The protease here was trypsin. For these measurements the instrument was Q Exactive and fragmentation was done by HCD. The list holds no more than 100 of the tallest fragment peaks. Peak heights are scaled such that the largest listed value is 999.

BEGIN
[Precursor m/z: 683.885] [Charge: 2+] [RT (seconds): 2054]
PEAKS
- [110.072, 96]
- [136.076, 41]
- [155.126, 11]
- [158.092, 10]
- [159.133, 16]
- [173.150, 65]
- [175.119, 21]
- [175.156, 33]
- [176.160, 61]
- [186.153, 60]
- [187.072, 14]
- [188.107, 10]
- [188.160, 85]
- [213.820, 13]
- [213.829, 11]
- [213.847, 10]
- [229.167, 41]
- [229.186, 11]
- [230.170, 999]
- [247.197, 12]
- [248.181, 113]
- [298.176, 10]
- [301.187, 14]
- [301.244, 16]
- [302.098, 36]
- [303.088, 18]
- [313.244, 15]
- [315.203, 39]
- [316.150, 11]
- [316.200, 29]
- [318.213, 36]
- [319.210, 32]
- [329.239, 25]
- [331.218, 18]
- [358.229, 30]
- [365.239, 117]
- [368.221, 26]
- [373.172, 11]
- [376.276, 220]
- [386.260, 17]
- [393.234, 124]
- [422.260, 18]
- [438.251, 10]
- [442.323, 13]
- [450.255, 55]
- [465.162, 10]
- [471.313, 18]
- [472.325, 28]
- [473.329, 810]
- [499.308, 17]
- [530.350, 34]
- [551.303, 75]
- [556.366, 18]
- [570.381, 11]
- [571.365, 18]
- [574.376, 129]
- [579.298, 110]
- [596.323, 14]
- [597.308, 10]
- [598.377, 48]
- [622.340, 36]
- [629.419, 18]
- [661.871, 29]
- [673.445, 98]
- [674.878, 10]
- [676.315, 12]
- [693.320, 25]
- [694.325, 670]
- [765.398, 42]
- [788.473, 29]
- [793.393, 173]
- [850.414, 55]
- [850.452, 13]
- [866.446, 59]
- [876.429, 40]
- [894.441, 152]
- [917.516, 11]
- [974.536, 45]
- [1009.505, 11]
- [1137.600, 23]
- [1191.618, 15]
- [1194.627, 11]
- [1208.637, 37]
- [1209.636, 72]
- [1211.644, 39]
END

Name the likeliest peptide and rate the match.
(+229.16)-YGEDVTPK(+229.16)
Reliability: high, 99%
Not ruled out: n/a

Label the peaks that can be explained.
immonium Y 136.08, int. GE 187.07, tag ion 230.17, int. VTP 298.18, int. GED 302.10, int. DVT 316.15, a1 365.24, y1 376.28, b1 393.23, a2 422.26, b2 450.26, y2 473.33, a3 551.30, y3-H2O 556.37, y3 574.38, b3 579.30, y4 673.45, precursor-H2O 2+ 674.88, b4-H2O 676.32, b4 694.33, a5 765.40, y5 788.47, b5 793.39, a6 866.45, b6-H2O 876.43, b6 894.44, y6 917.52, y7 974.54

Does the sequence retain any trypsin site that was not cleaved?
The peptide contains none.

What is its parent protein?
Uncharacterized protein (PF3D7_0723300, Q8IBM0), residues 330 to 337.

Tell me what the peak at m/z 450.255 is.
m/z 450.255 corresponds to b2, i.e. the first 2 residues (YG), charge 1+.

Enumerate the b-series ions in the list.
b1, b2, b3, b4, b5 and b6.